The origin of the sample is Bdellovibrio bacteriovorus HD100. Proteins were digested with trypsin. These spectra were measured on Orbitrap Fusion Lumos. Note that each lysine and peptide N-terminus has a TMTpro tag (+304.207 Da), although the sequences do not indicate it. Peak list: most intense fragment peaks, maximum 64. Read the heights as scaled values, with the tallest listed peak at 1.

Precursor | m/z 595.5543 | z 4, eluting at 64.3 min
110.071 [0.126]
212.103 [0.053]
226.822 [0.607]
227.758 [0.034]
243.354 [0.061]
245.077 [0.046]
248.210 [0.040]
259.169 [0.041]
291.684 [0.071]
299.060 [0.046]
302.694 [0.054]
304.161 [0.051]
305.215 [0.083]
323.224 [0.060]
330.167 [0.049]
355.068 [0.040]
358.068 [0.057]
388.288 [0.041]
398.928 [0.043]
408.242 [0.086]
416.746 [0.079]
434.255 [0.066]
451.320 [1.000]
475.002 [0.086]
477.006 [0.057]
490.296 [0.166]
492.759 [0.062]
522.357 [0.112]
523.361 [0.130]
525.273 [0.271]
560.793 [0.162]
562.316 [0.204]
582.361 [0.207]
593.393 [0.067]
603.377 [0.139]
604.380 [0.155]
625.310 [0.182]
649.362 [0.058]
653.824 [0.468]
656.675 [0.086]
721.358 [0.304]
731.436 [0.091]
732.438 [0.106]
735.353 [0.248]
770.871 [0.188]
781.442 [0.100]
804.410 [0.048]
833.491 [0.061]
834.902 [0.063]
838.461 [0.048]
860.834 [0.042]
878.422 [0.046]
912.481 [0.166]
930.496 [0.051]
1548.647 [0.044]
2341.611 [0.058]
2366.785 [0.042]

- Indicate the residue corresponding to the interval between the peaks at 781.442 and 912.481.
  Gap of 131.039 observed, consistent with residue mass 131.040 for methionine (M).

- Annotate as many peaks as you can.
  - 451.320: y1
- 582.361: y2
- 291.684: y2^2
- 434.255: b1
- 781.442: b4
- 912.481: b5
- 525.273: b6^2
- 560.793: b7^2
- 625.310: b8^2
- 653.824: b9^2
- 735.353: b10^2
- 770.871: b11^2
- 834.902: b13^2
- 110.071: imm. H
- 305.215: tag ion

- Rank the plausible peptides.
  ELAYMHAEGYAAGEMK
How sure: very high, 99%